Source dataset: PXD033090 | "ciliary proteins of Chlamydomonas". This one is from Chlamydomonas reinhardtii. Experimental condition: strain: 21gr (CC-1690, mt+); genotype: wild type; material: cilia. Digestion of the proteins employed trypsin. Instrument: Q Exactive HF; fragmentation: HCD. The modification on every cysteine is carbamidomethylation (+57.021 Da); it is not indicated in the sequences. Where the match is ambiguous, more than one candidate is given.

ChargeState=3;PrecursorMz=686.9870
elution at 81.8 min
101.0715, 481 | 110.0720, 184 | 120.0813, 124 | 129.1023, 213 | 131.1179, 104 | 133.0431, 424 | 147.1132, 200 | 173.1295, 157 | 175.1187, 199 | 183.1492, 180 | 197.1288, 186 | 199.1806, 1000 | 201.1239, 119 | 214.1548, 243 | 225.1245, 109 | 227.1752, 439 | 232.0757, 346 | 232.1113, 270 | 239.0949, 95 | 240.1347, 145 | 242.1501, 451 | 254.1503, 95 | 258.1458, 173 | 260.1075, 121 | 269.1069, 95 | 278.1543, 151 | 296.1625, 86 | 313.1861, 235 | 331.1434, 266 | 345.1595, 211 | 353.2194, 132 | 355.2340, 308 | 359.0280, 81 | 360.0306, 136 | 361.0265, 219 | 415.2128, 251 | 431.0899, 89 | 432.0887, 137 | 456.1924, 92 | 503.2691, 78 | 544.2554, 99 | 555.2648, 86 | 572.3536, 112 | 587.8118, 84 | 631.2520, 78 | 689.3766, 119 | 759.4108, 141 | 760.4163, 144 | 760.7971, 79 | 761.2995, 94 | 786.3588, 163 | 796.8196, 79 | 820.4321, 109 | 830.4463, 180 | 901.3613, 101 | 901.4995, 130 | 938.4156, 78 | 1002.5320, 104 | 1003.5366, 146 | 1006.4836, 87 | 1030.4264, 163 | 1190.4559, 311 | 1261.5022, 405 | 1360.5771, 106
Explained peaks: [(147.1132, "y1"), (278.1543, "y2"), (415.2128, "y3"), (544.2554, "y4"), (786.3588, "y6"), (1030.4264, "y8"), (1190.4559, "y9"), (1261.5022, "y10"), (631.2520, "y10^2+"), (1360.5771, "y11"), (760.7971, "y12^2+"), (227.1752, "b2"), (355.2340, "b3"), (129.1023, "y1-H2O"), (199.1806, "a2"), (313.1861, "int(QLA)"), (331.1434, "int(ACV)"), (345.1595, "int(LAC)"), (101.0715, "imm(Q)"), (110.0720, "imm(H)"), (133.0431, "imm(C(cam))"), (761.2995, "y12^2+ iso1")]
Hits:
* ILQLACVACEDNQEHMK [99%]
Modifications: only the fixed ones
Error: +2.9 ppm
Share of listed intensity explained: 50%
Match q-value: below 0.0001
Source protein: MIR domain-containing protein (CHLRE_16g665450v5, A0A2K3CTW4)
Observed mass: 2057.939 Da